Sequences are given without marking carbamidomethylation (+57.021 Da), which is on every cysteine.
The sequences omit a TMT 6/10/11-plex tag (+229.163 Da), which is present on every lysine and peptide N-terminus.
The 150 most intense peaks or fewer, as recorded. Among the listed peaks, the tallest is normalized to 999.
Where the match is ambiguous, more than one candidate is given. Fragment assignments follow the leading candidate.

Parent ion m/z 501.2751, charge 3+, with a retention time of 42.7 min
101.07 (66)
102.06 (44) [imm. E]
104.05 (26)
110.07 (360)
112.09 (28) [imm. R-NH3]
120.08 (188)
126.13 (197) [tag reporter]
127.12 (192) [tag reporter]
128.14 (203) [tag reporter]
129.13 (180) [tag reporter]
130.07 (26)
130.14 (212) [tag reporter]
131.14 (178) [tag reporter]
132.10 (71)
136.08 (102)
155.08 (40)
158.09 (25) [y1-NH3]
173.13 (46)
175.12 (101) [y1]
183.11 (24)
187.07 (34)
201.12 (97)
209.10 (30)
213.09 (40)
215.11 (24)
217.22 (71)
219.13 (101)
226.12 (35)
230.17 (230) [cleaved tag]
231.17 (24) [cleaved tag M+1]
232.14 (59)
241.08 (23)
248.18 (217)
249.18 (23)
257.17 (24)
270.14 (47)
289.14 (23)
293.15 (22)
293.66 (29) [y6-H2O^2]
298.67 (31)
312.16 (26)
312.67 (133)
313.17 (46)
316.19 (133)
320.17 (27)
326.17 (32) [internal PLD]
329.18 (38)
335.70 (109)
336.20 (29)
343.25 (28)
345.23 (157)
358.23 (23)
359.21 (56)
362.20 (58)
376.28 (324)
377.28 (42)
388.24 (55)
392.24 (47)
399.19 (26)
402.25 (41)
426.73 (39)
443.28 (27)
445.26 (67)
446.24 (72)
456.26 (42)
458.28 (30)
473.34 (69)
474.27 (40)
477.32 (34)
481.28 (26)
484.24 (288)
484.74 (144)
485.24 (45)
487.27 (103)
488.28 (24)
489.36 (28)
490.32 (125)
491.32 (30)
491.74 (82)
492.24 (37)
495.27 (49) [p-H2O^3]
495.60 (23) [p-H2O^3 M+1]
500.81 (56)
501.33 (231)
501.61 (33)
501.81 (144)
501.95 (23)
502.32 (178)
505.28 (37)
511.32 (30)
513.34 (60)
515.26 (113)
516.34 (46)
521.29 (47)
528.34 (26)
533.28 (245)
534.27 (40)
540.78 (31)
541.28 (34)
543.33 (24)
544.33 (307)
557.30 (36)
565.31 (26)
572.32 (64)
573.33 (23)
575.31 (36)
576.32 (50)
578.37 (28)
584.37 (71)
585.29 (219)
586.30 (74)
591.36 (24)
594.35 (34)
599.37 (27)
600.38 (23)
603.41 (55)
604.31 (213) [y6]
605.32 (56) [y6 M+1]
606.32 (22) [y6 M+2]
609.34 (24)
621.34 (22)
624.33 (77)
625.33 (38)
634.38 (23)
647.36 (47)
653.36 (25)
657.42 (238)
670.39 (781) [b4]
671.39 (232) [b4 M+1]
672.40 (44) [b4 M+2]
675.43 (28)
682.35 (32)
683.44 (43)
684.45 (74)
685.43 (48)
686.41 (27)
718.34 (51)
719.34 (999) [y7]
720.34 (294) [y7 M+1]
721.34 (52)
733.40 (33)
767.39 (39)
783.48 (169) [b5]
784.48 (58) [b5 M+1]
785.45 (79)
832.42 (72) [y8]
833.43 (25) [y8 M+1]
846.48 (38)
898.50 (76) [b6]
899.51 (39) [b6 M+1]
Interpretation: TLEPLDTEGAAR, 0.60

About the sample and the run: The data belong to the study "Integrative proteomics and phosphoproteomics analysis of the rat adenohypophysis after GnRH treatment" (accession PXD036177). Organism of origin: Rattus norvegicus. The sample: material: adenohypophysis; multiplexed conditions: negative control and GnRH (gonadorelin) treated. Cleaved with trypsin. Acquisition: HCD on Q Exactive HF.